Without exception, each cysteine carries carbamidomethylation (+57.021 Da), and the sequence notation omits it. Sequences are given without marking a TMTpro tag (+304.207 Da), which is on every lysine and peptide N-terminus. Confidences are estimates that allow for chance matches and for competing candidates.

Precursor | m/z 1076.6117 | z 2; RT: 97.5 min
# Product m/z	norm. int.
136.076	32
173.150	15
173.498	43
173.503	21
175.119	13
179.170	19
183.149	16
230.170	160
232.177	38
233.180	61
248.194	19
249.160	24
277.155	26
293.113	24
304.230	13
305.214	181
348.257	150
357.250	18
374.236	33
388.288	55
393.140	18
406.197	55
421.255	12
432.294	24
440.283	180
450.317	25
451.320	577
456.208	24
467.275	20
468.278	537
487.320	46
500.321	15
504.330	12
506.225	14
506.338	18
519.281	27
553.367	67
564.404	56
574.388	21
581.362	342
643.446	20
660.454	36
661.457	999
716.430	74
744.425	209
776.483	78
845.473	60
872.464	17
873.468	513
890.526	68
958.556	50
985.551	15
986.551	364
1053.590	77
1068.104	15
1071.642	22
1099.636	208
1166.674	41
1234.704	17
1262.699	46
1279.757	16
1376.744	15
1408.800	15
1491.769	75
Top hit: YLYELLYNDPIK (0.99)
Modifications: only the fixed ones | Molecular formula: C91[13C]14H160N16[15N]4O27 | Theoretical neutral mass: 2151.2113 Da | Precursor mass error: -1.1 ppm | Share of listed intensity explained: 84% | Bonds covered: 11 of 11 | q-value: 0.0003 | Protein: Gamma-aminobutyric acid type B receptor subunit 1 (Gabbr1, Q9Z0U4) | Location: 227-238 | Taxon: Rattus norvegicus | Precursor neutral mass: 2151.209 Da | Order taken from the database: none
Annotated peaks: y1 (451.320), y2 (564.404), y3 (661.457), y4 (776.483), y5 (890.526), y6 (1053.590), y7 (1166.674), y8 (1279.757), y9 (1408.800), b1 (468.278), b2 (581.362), b3 (744.425), b4 (873.468), b5 (986.551), b6 (1099.636), b7 (1262.699), b8 (1376.744), b9 (1491.769), y3-H2O (643.446), a1 (440.283), a2 (553.367), a3 (716.430), a4 (845.473), a5 (958.556), a6 (1071.642), a7 (1234.704), p-NH3++ (1068.104), LY-CO internal (249.160), LY internal (277.155), YE internal (293.113), YND internal (393.140), LYE internal (406.197), LYND internal (506.225), LYEL internal (519.281), imm(Y) (136.076), tag ion (305.214)

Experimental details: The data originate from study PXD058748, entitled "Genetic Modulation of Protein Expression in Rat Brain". Source species: Rattus norvegicus. Conditions of this sample: material: whole brain. Enzymatic digestion was performed using trypsin. Spectra were acquired by HCD fragmentation; the instrument was Orbitrap Fusion.